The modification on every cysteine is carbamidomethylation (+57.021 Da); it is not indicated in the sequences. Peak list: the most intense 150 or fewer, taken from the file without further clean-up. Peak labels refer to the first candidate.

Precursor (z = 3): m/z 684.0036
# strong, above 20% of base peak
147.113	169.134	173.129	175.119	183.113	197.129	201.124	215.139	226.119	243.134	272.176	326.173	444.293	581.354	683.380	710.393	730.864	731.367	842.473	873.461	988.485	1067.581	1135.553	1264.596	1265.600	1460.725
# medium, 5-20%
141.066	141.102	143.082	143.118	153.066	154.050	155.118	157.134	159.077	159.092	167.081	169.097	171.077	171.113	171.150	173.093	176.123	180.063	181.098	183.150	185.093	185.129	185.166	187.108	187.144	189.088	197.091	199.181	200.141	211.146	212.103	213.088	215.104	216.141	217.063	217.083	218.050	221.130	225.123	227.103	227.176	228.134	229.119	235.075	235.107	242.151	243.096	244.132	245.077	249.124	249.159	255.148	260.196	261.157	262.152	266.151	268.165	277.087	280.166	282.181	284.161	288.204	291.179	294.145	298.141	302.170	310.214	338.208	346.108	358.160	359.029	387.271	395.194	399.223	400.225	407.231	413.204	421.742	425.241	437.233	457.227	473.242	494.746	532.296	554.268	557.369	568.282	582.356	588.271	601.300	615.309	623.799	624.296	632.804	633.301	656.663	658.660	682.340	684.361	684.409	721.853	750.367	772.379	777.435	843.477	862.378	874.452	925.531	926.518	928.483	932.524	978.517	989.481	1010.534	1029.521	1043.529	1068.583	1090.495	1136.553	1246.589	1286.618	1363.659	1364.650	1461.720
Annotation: 175.119 [y1] | 176.123 [y1+i] | 215.139 [a2] | 216.141 [a2+i] | 225.123 [b2-H2O] | 243.134 [b2] | 291.179 [y5^2] | 326.173 [PVE internal] | 338.208 [b3-H2O] | 387.271 [y3] | 425.241 [b4-H2O] | 437.233 [y7^2] | 444.293 [y4] | 473.242 [PVEF internal] | 494.746 [y8^2] | 568.282 [y9^2] | 581.354 [y5] | 582.356 [y5+i] | 588.271 [PVEFD internal] | 623.799 [y10-H2O^2] | 624.296 [y10-H2O^2+i] | 632.804 [y10^2] | 633.301 [y10^2+i] | 682.340 [y11^2] | 710.393 [y6] | 721.853 [y12-H2O^2] | 730.864 [y12^2] | 731.367 [y12^2+i] | 873.461 [y7] | 988.485 [y8] | 989.481 [y8+i] | 1135.553 [y9] | 1136.553 [y9+i] | 1246.589 [y10-H2O] | 1264.596 [y10] | 1265.600 [y10+i] | 1363.659 [y11] | 1460.725 [y12] | 1461.720 [y12+i]
Rank 1: ELLSM(ox)PVEFDYEHGLVR (secure, 99%)
Mass error: +0.6 ppm
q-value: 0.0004
Protein match: Vitellogenin-6 (vit-6, P18948)
Residues: 117-133
Species: Caenorhabditis elegans
Specificity: one end was not made by the enzyme
Stretches of unproven order: E1-L2, L3-M5, L15-V16

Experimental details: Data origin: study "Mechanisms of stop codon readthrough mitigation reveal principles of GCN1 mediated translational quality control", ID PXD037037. The study covers Caenorhabditis elegans and Homo sapiens. Digestion protease: trypsin. Note that the data were acquired on Q Exactive HF with HCD fragmentation.